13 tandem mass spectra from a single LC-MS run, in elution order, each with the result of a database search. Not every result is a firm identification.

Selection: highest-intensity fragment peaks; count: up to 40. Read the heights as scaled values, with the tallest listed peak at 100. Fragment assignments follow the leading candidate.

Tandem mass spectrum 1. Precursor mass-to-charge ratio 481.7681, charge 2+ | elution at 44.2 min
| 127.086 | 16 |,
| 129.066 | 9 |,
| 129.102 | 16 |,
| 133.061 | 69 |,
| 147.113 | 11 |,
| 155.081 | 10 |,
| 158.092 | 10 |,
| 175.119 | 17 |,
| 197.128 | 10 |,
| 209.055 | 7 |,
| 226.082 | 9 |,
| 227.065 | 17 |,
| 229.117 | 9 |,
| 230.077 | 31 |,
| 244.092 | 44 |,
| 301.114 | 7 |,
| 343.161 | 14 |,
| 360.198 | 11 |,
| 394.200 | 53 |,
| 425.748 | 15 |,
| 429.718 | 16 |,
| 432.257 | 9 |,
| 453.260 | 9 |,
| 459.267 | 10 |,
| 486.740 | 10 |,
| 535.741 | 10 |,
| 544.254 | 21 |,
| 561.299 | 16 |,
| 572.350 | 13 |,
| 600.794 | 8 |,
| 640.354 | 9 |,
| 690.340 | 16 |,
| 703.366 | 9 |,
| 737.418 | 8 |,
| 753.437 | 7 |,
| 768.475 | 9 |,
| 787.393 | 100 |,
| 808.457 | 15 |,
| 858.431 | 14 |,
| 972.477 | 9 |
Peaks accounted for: y1 (147.113) | y6 (737.418) | y7 (808.457) | y8^2 (453.260) | b2 (155.081) | y1-H2O (129.102) | a2 (127.086)
Likeliest peptide: GPADKFSLK, fairly confident, 90%
Chemical formula: C44H71N11O13; Precursor mass error: -1.7 ppm; Bonds covered: 4 of 8; Protein match: Phosphoglycerate kinase (pgk, A0A412Y6J1); Species: Bacteroides intestinalis
Looks chimeric with: RGDM(+15.99)NSPVLVGGAR/3 at m/z 482.25, with y1 (175.119) | y4 (360.198) | y5 (459.267) | y6 (572.350) | y8 (768.475)

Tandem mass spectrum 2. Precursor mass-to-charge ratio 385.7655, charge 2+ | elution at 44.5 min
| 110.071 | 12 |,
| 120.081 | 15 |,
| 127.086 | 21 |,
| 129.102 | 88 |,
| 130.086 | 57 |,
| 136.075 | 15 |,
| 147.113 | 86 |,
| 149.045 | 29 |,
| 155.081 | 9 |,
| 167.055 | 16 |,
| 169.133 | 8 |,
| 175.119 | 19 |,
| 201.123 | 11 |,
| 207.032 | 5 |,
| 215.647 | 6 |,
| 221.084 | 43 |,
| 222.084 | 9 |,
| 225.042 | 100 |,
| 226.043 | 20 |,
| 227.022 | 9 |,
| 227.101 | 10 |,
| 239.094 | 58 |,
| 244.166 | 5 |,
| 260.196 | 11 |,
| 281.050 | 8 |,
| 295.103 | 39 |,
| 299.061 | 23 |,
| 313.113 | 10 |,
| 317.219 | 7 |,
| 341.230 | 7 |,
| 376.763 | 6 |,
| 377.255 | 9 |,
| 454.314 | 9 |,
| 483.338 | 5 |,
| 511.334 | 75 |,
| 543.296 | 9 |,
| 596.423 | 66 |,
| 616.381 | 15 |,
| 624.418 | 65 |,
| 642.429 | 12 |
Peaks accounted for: y1 (147.113) | y2 (260.196) | y3 (317.219) | b3 (341.230) | b4 (454.314) | b5 (511.334) | b6 (624.418) | y1-H2O (129.102) | y1-NH3 (130.086) | a5 (483.338) | a6 (596.423) | p-H2O^2 (376.763) | p-NH3^2 (377.255)
Likeliest peptide: RIALGLK, fairly confident, 85%
Chemical formula: C35H67N11O8; Precursor mass error: -1.2 ppm; Bonds covered: 4 of 6

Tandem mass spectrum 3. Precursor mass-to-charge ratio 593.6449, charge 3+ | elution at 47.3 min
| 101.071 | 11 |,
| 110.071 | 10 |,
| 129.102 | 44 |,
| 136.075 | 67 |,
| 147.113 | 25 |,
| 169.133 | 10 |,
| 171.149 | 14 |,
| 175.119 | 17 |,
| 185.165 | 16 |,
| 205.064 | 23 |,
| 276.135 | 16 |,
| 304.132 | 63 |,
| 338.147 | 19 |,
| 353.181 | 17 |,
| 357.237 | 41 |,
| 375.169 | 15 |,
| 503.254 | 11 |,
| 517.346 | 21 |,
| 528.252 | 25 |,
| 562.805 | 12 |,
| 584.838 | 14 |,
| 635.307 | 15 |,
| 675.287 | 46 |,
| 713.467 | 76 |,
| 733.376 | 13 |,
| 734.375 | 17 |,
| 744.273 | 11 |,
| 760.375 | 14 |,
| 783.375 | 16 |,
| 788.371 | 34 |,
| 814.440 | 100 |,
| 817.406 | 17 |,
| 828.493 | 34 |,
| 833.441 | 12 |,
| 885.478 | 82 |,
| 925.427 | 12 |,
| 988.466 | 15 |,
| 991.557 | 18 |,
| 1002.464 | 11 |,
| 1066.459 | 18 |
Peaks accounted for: y1 (175.119) | y4 (517.346) | y6 (713.467) | y6^2 (357.237) | y7 (828.493) | y8 (991.557) | b5 (528.252) | b6 (675.287) | b6^2 (338.147) | b7 (788.371) | b9 (1066.459) | b9-CH4SO (1002.464) | a7 (760.375) | imm Y (136.075)
Likeliest peptide: RAENGM(+15.99)IYDPVTIKR, confident, 99%
Chemical formula: C76H127N23O24S; Precursor mass error: -0.9 ppm; Bonds covered: 7 of 14

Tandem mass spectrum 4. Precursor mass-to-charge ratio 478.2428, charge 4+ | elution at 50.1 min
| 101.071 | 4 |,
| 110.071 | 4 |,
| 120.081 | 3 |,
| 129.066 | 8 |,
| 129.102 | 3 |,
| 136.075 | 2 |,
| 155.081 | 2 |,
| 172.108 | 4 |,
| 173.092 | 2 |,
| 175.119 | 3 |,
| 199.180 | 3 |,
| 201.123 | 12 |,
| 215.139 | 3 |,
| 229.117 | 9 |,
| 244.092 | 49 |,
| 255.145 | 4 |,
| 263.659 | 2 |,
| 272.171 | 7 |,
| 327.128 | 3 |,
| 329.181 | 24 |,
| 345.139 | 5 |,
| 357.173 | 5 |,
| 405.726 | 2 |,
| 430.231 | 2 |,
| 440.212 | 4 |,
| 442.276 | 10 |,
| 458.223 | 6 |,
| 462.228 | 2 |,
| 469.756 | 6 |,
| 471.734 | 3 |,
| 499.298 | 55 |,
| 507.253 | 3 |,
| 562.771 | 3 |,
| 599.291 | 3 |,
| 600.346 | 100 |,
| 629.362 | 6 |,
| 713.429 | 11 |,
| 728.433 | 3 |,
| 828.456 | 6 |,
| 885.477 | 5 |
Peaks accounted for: y1 (175.119) | y4 (462.228) | y5 (599.291) | y8^2 (471.734) | y9^2 (507.253) | y10-NH3^2 (562.771) | a2 (129.102) | imm Q (101.071) | imm H (110.071) | imm F (120.081)
Likeliest peptide: GVHFLSQQATELHEASR, fairly confident, 90%
Chemical formula: C82H128N26O27; Precursor mass error: -1.1 ppm; Bonds covered: 5 of 16
Looks chimeric with: AGDITGGLPR/2 at m/z 478.76, with b2 (129.066) | b3 (244.092) | y2 (272.171) | b4 (357.173) | y4 (442.276) | b5 (458.223) | y5 (499.298) | y6 (600.346) | y7 (713.429) | y8 (828.456) | y9 (885.477)

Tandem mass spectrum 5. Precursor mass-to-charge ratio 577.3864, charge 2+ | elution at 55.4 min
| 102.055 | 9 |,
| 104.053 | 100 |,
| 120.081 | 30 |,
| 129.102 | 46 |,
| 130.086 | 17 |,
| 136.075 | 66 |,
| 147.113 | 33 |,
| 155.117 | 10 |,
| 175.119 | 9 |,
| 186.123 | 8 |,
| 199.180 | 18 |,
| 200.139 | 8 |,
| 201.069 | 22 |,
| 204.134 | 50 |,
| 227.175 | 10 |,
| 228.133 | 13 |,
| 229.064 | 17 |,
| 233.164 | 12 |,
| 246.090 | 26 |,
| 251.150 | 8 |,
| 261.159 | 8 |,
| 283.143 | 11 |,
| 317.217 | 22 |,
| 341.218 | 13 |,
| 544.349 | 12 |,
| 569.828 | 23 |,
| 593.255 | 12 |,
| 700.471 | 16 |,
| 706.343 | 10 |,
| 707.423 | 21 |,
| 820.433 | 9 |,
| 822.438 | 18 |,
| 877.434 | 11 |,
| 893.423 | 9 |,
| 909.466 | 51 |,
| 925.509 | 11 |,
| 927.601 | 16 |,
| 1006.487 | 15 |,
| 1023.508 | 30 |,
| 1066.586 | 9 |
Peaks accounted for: y1 (147.113) | y6 (700.471) | y8 (927.601) | b2 (227.175) | b3 (341.218) | y1-H2O (129.102) | y1-NH3 (130.086) | a2 (199.180)
Likeliest peptide: ILNIVVVQKK, fairly confident, 90%
Chemical formula: C54H100N14O13; Precursor mass error: -1.0 ppm; Bonds covered: 4 of 9
Looks chimeric with: MNSDYNLIGK/2 at m/z 577.78, with y2 (204.134) | b2 (246.090) | y3 (317.217) | y5 (544.349) | y7 (822.438) | y8 (909.466) | y9 (1023.508)

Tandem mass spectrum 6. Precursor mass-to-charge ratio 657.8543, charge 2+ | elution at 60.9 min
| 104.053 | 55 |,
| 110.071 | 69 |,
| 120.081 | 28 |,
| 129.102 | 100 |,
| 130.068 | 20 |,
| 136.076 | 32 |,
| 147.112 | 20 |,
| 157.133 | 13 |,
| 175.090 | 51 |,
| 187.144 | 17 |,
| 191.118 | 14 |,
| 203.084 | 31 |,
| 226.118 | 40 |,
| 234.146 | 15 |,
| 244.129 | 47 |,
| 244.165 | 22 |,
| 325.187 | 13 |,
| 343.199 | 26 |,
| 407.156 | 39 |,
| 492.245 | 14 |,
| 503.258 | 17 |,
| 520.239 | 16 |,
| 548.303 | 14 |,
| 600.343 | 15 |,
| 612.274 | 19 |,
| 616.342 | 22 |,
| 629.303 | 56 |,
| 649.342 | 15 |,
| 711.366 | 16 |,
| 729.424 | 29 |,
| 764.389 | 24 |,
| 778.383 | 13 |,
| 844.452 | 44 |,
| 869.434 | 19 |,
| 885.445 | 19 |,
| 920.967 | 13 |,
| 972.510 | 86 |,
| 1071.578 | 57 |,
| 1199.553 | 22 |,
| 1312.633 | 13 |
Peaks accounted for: y4 (503.258) | y5 (616.342) | y6 (729.424) | y7 (844.452) | y8 (972.510) | y9 (1071.578) | y10^2 (600.343) | b2 (244.129) | b3 (343.199) | b2-H2O (226.118) | b3-H2O (325.187) | p-NH3^2 (649.342)
Likeliest peptide: DKVQDLLEQAR, confident, 99%
Chemical formula: C55H95N17O20; Precursor mass error: +0.1 ppm; Bonds covered: 7 of 10
Looks chimeric with: MATIDKLTNDGTYSNLSK/3 at m/z 657.99, with y1 (147.112) | b2 (203.084) | y2 (234.146) | y5 (548.303) | y6 (711.366) | y8 (869.434) | y11 (1199.553) | y12 (1312.633)

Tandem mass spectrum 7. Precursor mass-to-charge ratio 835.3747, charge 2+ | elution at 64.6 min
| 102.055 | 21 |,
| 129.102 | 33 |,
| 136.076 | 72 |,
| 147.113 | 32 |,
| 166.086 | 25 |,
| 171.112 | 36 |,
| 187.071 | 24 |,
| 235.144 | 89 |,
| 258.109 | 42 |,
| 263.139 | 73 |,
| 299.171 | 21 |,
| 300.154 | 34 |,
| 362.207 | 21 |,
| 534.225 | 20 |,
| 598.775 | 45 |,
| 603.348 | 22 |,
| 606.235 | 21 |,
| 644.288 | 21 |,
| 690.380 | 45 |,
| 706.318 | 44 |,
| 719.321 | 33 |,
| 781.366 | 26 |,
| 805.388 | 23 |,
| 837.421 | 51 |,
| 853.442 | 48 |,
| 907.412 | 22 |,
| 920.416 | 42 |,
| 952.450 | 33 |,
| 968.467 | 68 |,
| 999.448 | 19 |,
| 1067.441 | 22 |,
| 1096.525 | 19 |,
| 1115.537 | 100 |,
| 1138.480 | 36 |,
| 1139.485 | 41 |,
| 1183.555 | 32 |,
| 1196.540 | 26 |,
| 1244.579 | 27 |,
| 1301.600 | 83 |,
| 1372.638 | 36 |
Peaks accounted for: y7 (781.366)
Likeliest peptide: VNNC(+57.02)SSNIDFGMGVR, tentative, 60%
Looks chimeric with: YVVM(+15.99)SAPSKDDTPM(+15.99)FVC(+57.02)GVNEK/3 at m/z 836.04, with y1 (147.113) | b2 (263.139) | b3 (362.207) | y6 (706.318) | y7 (805.388) | y8 (952.450) | y10 (1196.540)

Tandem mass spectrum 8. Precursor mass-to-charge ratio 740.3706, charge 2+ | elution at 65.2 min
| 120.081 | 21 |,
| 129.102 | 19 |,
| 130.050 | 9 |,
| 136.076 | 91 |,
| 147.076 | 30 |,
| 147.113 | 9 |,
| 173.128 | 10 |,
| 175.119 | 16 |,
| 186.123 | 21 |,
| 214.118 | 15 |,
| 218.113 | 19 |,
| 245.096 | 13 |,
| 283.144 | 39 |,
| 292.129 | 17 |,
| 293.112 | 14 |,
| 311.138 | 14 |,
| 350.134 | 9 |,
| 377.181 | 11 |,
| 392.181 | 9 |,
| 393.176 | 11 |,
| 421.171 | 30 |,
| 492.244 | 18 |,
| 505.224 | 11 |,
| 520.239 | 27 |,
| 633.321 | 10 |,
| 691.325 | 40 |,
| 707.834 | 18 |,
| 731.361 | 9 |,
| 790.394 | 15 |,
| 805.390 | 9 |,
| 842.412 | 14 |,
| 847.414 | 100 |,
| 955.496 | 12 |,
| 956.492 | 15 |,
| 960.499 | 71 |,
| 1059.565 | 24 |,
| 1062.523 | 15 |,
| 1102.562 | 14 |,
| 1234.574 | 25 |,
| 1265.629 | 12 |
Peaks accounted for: y1 (147.113) | y4 (505.224) | y6 (691.325) | y7 (790.394) | y8 (847.414) | y9 (960.499) | y10 (1059.565) | b3 (292.129) | b4 (421.171) | b5 (520.239) | b6 (633.321) | y1-H2O (129.102) | a4 (393.176) | a5 (492.244) | p-H2O^2 (731.361) | int. YE (293.112) | int. GYE (350.134) | int. YEV (392.181) | imm Y (136.076)
Likeliest peptide: AGYEVIGVSVDNEK, confident, 99%
Chemical formula: C64H102N16O24; Precursor mass error: +0.9 ppm; Bonds covered: 8 of 13

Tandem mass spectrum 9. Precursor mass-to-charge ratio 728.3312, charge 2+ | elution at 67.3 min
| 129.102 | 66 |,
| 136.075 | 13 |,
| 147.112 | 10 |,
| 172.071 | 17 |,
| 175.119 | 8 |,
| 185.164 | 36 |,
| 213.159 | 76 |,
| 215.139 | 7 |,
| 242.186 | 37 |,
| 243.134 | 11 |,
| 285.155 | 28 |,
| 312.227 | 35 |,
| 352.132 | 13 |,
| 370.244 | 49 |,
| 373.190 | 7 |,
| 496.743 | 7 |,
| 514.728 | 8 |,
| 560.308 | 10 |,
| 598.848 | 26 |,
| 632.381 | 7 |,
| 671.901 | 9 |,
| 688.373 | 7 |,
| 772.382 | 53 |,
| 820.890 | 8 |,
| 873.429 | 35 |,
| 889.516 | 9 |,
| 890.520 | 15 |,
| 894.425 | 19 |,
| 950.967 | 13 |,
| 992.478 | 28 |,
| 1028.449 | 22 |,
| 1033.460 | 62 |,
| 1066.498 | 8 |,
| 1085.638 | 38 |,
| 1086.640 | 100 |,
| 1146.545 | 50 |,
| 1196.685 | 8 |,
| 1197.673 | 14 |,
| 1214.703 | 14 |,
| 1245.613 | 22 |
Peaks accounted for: y1 (175.119) | y8 (1028.449) | y8^2 (514.728) | b2 (243.134) | a2 (215.139) | imm Y (136.075)
Likeliest peptide: LEANPGEEYMFR, fairly confident, 90%
Chemical formula: C64H94N16O21S; Precursor mass error: -1.5 ppm; Bonds covered: 3 of 11

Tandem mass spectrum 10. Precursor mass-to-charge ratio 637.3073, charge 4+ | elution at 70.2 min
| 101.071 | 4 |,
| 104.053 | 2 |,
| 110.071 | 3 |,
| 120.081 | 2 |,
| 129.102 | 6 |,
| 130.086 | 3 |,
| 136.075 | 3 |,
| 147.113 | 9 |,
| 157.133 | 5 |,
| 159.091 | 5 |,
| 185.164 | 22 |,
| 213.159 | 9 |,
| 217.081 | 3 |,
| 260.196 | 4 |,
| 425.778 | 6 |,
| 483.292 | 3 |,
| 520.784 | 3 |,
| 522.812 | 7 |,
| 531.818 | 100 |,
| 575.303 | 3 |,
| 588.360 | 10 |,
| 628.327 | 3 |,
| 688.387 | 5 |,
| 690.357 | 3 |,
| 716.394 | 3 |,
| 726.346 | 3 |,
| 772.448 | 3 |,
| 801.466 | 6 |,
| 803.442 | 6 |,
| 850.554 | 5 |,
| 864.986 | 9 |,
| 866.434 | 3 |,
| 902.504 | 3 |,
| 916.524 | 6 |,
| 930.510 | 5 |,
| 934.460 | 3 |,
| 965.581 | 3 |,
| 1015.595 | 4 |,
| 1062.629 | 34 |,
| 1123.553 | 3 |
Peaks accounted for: y1 (147.113) | y10 (1123.553) | y15^2 (866.434) | y1-H2O (129.102) | y1-NH3 (130.086) | a2 (101.071) | imm M (104.053) | imm H (110.071) | imm W (159.091)
Likeliest peptide: GAWM(+15.99)ANPAMVQIHPTC(+57.02)IPVHGDK, tentative, 50%; GAWMANPAM(+15.99)VQIHPTC(+57.02)IPVHGDK, doubtful, 5%
Looks chimeric with: VLPDHNLLLIK/2 at m/z 637.89, with b2 (213.159) | y2 (260.196) | y7 (850.554) | b8 (902.504) | y8 (965.581) | b9 (1015.595) | y9 (1062.629)

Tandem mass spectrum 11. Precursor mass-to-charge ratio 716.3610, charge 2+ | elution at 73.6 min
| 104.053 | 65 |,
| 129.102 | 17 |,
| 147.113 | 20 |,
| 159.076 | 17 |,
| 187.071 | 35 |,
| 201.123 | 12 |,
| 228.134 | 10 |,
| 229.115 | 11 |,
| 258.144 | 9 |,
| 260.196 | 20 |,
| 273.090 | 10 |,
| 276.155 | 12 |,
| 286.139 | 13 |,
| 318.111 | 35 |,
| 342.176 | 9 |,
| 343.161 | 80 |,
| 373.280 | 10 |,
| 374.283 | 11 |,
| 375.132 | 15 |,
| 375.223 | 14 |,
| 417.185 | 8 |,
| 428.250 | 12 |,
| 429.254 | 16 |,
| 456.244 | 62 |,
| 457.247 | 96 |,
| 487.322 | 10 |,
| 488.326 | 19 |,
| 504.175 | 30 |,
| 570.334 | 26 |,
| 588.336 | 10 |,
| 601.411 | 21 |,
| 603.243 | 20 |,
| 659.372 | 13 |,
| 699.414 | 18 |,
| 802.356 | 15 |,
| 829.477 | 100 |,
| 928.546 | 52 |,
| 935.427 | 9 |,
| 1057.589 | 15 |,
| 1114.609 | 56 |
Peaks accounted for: y1 (147.113) | y2 (276.155) | y3 (375.223) | y5 (588.336) | y6 (659.372) | y8 (829.477) | y9 (928.546) | y10 (1057.589) | y11 (1114.609) | b2 (187.071) | b3 (318.111) | b4 (375.132) | b5 (504.175) | b6 (603.243) | y1-H2O (129.102) | y2-H2O (258.144) | a2 (159.076) | int. GEV (286.139) | int. GANV (342.176) | imm M (104.053)
Likeliest peptide: DAMGEVIGANVVEK, confident, 99%
Chemical formula: C60H102N16O22S; Precursor mass error: -0.1 ppm; Bonds covered: 10 of 13

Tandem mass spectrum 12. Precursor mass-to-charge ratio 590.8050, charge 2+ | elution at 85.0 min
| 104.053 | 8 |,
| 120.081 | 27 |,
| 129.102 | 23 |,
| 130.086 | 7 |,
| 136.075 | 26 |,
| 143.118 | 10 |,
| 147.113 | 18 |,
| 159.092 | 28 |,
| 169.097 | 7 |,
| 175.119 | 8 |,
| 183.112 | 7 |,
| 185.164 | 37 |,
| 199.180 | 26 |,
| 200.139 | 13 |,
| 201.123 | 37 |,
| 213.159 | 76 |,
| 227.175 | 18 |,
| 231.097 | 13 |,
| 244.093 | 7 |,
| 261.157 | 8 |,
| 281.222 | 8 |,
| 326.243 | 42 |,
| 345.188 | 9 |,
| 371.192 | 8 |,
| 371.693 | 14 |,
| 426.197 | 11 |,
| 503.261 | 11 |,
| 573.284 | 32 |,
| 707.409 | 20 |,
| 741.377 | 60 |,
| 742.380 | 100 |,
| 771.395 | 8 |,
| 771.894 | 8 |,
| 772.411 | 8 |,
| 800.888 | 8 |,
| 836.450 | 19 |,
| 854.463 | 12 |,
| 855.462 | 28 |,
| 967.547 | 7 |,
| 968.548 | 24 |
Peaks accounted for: y1 (147.113) | y6 (707.409) | y7 (836.450) | y1-H2O (129.102) | y1-NH3 (130.086) | y8-NH3^2 (503.261) | imm F (120.081) | imm W (159.092)
Likeliest peptide: ASWESLVNFK, fairly confident, 90%
Chemical formula: C55H81N13O16; Precursor mass error: +2.6 ppm; Bonds covered: 3 of 9
Looks chimeric with: VLILPAPAEEK/2 at m/z 590.35, with b2 (213.159) | b3 (326.243) | y5 (573.284) | y7 (741.377) | y8 (854.463) | y9 (967.547)

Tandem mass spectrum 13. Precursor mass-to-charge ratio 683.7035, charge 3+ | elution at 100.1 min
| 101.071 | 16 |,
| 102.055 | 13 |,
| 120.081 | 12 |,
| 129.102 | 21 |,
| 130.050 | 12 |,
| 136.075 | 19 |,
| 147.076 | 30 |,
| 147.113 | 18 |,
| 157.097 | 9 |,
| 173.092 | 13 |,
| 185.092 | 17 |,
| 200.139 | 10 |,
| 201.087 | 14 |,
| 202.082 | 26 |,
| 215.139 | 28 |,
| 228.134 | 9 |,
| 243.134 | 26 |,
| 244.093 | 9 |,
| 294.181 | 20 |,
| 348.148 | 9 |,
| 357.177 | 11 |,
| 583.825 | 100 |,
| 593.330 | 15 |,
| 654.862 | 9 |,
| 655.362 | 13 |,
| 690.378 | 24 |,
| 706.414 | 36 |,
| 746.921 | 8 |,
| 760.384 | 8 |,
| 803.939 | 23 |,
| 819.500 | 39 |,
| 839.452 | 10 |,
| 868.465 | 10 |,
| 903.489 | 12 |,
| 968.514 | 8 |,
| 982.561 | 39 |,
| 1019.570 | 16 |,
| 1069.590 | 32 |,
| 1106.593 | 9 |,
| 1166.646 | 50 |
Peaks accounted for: y1 (147.113) | y2 (294.181) | y11^2 (654.862) | y12^2 (690.378) | y13^2 (746.921) | y14^2 (803.939) | y15^2 (868.465) | b2 (201.087) | y1-H2O (129.102) | a1 (102.055) | a2 (173.092) | int. LEN (357.177) | imm Q (101.071) | imm F (120.081) | y11^2+i (655.362)
Likeliest peptide: EALENIATTTLQNIKDFK, fairly confident, 90%
Chemical formula: C90H149N23O31; Precursor mass error: +4.7 ppm; Bonds covered: 8 of 17
Looks chimeric with: SNPSYIIADIFK/2 at m/z 684.37, with b2 (202.082) | y5 (593.330) | y6 (706.414) | y7 (819.500) | y8 (982.561) | y9 (1069.590) | y10 (1166.646)

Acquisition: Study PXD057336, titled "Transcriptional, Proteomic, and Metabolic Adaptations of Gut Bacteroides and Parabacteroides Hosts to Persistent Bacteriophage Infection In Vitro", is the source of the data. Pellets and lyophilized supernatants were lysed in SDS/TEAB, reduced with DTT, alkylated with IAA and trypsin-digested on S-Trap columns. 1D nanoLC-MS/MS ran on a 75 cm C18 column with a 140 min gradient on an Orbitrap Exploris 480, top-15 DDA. Digested with trypsin. The mass spectrometer used was Orbitrap Exploris 480, with HCD as the fragmentation method.